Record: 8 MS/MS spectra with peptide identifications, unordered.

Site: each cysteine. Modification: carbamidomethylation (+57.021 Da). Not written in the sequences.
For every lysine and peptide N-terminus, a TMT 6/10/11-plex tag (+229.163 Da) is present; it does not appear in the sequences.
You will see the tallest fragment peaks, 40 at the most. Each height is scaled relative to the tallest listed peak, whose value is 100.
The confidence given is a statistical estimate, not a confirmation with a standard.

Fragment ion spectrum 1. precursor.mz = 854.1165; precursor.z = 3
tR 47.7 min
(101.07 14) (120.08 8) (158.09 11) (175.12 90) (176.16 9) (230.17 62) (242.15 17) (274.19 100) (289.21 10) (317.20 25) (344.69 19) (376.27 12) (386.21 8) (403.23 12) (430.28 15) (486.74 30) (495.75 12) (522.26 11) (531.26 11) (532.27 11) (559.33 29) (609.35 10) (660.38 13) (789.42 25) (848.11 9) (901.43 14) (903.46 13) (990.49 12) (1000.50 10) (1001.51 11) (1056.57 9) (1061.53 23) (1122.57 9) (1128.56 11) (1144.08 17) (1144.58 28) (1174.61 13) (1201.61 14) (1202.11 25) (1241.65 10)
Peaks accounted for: {"y1": 175.12, "y2": 274.19, "y3": 403.23, "y4": 532.27, "y5 2+": 344.69, "y17 2+": 1001.51, "y19 2+": 1122.57, "b1": 317.20, "b2": 430.28, "b3": 559.33, "b4": 660.38, "b5": 789.42, "b6": 903.46, "b7": 990.49, "b8": 1061.53, "b9": 1174.61, "b18 2+": 1144.08, "y1-NH3": 158.09, "y3-NH3": 386.21, "y7-NH3": 901.43, "y8-NH3": 1000.50, "y9-NH3": 1128.56, "y10-NH3": 1241.65, "a1": 289.21, "precursor-H2O 3+": 848.11, "int. LQ": 242.15, "immonium Q": 101.07, "whole tag": 230.17, "b18 2+ iso1": 1144.58}
Best match: SLETENSALQLQVTEREEVR, 0.99
Modifications: only the fixed ones

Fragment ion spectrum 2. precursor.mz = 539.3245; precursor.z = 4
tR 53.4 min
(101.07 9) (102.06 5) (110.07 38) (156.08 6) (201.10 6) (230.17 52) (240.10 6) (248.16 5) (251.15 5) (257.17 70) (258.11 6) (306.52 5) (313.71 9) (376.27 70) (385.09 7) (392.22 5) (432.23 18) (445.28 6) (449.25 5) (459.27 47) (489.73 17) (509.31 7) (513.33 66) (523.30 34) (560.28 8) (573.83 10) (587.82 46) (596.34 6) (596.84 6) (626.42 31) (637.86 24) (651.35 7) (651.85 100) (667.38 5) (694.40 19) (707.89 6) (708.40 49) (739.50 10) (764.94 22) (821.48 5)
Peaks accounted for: {"y1": 376.27, "y2": 513.33, "y2 2+": 257.17, "y3": 626.42, "y3 2+": 313.71, "y4": 739.50, "b2": 432.23, "b4 2+": 459.27, "b5 2+": 523.30, "b6 2+": 587.82, "b7 2+": 651.85, "b8 2+": 708.40, "b9 2+": 764.94, "b10 2+": 821.48, "int. QE-H2O": 240.10, "int. LH": 251.15, "int. QE": 258.11, "immonium Q": 101.07, "immonium E": 102.06, "immonium H": 110.07, "whole tag": 230.17}
Best match: SDQKQEQLLLHK, 0.99
Modifications: only the fixed ones

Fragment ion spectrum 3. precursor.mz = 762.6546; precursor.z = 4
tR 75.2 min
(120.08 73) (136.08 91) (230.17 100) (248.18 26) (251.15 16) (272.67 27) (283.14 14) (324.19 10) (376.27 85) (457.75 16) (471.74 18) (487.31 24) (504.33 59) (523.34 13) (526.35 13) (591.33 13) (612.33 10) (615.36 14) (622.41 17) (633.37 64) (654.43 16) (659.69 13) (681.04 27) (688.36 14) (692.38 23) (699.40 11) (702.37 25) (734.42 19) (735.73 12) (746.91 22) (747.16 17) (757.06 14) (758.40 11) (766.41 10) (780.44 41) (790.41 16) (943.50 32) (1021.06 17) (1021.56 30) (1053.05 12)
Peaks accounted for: {"y1": 376.27, "y2": 504.33, "y3": 633.37, "y4": 780.44, "y5": 943.50, "y13 2+": 1021.56, "b2 2+": 251.15, "b9 2+": 766.41, "b14 2+": 1053.05, "b14 3+": 702.37, "y2-NH3": 487.31, "y3-H2O": 615.36, "b3-H2O": 612.33, "precursor-NH3 4+": 758.40, "int. PAK": 526.35, "immonium F": 120.08, "immonium Y": 136.08, "whole tag": 230.17}
Best match: RDETM[Oxidation]QPAKPSFLEYFEQK, 0.90
Modifications: oxidation on M5

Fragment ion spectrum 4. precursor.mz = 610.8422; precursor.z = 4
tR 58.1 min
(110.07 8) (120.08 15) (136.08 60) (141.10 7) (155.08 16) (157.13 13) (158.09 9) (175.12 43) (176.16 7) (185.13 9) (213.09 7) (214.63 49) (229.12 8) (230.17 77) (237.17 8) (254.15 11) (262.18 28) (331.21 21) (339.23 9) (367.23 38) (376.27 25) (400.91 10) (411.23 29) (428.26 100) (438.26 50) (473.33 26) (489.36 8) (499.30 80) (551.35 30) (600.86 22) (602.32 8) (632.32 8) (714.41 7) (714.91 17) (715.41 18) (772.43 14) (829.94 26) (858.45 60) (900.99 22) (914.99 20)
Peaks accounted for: {"y1": 175.12, "y3": 331.21, "y4": 428.26, "y4 2+": 214.63, "y5": 499.30, "b1": 367.23, "b2": 438.26, "b3": 551.35, "b4": 714.41, "b6 2+": 600.86, "b6 3+": 400.91, "b8 2+": 714.91, "b9 2+": 772.43, "b10 2+": 829.94, "b11 2+": 858.45, "b12 2+": 914.99, "y1-NH3": 158.09, "y4-NH3": 411.23, "a1": 339.23, "int. PG": 155.08, "int. AI-CO": 157.13, "int. AI": 185.13, "int. LD": 229.12, "int. PGV": 254.15, "int. EKLD": 715.41, "immonium H": 110.07, "immonium Y": 136.08, "whole tag": 230.17}
Best match: HAIYEKLDDDGLIAPGVR, 0.99
Modifications: only the fixed ones

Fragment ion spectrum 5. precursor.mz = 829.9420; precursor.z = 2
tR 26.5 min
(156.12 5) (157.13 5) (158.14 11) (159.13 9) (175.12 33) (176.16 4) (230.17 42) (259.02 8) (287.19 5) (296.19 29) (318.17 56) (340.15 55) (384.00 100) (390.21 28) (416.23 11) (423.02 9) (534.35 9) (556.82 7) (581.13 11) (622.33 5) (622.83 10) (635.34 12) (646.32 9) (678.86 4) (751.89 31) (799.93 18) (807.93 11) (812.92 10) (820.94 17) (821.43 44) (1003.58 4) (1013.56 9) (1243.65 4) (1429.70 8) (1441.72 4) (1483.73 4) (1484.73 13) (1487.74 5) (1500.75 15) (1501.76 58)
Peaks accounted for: {"y1": 175.12, "y3": 390.21, "y6": 1013.56, "y8": 1243.65, "y8 2+": 622.33, "b1": 287.19, "b2": 416.23, "b4": 646.32, "b5": 1003.58, "b7 2+": 635.34, "b8 2+": 678.86, "precursor-H2O 2+": 820.94, "precursor-NH3 2+": 821.43, "whole tag": 230.17}
Best match: GETEKHESQR, 0.99
Modifications: only the fixed ones

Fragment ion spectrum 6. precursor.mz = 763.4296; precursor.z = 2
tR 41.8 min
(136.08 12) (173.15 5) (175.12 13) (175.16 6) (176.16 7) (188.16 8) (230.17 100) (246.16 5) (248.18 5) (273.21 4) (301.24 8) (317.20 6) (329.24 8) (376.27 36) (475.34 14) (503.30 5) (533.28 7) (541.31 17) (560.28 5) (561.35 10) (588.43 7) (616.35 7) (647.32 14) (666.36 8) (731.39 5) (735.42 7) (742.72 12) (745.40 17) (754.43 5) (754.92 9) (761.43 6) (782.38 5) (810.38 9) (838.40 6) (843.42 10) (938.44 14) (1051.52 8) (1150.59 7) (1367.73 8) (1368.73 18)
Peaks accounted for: {"y1": 376.27, "y2": 475.34, "y3": 588.43, "b1": 317.20, "b3": 533.28, "b4": 647.32, "b5": 810.38, "b6": 938.44, "b7": 1051.52, "b8": 1150.59, "a5": 782.38, "precursor-NH3 2+": 754.92, "immonium Y": 136.08, "whole tag": 230.17}
Best match: SSENYQIVK, 0.90
Modifications: only the fixed ones

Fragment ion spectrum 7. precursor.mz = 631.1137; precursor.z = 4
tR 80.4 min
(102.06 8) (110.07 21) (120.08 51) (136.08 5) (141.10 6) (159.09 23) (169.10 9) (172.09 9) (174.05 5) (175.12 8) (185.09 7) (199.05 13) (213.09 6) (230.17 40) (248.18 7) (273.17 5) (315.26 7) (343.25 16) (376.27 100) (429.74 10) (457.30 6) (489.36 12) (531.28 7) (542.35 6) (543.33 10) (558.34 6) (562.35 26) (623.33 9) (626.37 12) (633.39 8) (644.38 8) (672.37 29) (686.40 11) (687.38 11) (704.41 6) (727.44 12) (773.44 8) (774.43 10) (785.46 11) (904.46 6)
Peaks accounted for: {"y1": 376.27, "y2": 489.36, "b1": 343.25, "b3": 543.33, "b4": 672.37, "b5": 785.46, "b12 2+": 774.43, "a1": 315.26, "a4": 644.38, "immonium E": 102.06, "immonium H": 110.07, "whole tag": 230.17}
Best match: LAEELPSLTHLNLSGNNLK, 0.90
Modifications: only the fixed ones

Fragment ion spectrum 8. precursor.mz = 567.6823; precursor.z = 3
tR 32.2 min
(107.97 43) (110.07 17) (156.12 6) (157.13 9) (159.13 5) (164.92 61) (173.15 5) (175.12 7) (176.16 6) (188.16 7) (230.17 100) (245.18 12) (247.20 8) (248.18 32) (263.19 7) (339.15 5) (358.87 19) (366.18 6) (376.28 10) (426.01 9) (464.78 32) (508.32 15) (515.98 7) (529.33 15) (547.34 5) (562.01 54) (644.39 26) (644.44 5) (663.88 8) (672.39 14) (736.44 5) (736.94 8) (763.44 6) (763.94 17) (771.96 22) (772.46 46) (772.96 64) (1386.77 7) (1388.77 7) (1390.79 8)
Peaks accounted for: {"y1": 376.28, "y3": 547.34, "y4": 644.39, "y6 2+": 464.78, "b2": 644.44, "b5 2+": 529.33, "precursor-NH3 3+": 562.01, "whole tag": 230.17}
Best match: GKEQRPGNK, 0.85
Modifications: only the fixed ones

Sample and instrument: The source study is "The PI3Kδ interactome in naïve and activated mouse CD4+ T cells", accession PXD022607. Sample source (organism): Mus musculus. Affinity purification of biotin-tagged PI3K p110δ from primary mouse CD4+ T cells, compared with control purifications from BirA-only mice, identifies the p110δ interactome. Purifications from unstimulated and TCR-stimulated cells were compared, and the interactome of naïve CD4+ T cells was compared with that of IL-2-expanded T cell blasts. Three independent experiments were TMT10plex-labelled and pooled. Recorded for this sample: material: CD4+ T cell blasts; extract: streptavidin affinity purification; mixed: p110δ-AviTag vs control pull-down, unstimulated vs TCR-stimulated. The enzyme used for digestion was trypsin. Acquired on Q Exactive Plus with HCD.